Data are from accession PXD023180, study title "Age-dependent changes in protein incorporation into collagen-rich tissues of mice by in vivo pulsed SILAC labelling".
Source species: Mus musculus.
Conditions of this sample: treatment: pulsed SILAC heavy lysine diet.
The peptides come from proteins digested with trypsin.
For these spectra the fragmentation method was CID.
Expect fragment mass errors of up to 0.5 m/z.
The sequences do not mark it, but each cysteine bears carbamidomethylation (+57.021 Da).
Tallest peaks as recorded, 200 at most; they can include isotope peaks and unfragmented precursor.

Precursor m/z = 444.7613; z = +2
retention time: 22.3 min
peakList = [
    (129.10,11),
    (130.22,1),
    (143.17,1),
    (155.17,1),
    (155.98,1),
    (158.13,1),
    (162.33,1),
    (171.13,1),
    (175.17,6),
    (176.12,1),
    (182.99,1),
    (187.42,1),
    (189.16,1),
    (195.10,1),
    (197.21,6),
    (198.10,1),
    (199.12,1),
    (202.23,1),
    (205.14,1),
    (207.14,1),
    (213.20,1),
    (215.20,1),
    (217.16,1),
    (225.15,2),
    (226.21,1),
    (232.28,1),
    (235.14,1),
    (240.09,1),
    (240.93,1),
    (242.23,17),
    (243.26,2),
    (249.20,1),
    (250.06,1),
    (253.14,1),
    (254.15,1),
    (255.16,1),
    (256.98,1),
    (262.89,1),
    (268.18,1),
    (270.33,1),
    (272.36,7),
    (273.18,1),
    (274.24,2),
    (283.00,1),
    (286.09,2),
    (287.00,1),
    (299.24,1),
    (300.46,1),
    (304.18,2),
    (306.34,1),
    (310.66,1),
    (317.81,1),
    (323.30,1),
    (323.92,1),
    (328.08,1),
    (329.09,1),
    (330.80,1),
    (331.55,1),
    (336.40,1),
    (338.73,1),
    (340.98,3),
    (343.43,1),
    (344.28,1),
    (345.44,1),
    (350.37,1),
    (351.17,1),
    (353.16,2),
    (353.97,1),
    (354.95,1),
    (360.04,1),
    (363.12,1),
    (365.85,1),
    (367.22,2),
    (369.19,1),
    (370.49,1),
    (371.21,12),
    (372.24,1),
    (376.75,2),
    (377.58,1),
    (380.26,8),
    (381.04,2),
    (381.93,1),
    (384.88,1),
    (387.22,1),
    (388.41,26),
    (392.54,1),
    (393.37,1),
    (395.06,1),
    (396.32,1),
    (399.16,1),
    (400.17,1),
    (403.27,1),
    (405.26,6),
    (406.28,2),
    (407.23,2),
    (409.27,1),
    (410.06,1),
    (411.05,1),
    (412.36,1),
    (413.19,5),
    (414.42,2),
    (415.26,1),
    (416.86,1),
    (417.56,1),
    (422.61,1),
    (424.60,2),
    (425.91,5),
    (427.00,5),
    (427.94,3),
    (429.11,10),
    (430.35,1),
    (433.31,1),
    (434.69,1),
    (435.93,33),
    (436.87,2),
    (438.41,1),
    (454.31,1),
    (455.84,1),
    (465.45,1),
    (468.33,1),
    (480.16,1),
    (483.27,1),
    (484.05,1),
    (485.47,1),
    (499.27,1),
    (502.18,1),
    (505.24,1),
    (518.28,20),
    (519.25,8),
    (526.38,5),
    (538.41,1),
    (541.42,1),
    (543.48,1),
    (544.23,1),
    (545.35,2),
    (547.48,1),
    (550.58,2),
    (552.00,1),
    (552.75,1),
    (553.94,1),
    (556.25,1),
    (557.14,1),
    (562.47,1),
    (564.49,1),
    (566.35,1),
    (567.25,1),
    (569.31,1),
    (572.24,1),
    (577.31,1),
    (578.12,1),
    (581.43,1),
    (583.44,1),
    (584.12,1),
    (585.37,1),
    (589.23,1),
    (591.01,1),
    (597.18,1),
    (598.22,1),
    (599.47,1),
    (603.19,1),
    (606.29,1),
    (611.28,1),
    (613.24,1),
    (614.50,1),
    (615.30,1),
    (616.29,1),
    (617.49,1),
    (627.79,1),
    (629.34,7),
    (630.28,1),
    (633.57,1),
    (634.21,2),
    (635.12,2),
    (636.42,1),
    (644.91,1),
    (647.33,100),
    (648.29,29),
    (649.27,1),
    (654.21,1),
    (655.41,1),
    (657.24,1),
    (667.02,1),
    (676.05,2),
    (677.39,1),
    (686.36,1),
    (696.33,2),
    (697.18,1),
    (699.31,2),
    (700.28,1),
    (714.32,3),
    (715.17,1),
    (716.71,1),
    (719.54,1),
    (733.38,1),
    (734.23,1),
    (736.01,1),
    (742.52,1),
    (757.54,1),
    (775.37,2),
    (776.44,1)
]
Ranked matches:
* IKELTER 0.99
Modified residues: none
Bond coverage: 6 of 6
Protein: Myosin-4 (Myh4, Q5SX39)
Location: 923-929
Species: Mus musculus
Order taken from the database: none
Peak assignments:
  175.17 y1
  242.23 b2
  286.09 y2-H2O
  304.18 y2
  353.16 b3-H2O
  353.97 b3-H2O M+1
  371.21 b3
  372.24 b3 M+1
  388.41 y6 2+
  405.26 y3
  406.28 y3 M+1
  435.93 precursor-H2O 2+
  518.28 y4
  519.25 y4 M+1
  629.34 y5-H2O
  630.28 y5-H2O M+1
  647.33 y5
  648.29 y5 M+1
  714.32 b6
  715.17 b6 M+1
  775.37 y6
  776.44 y6 M+1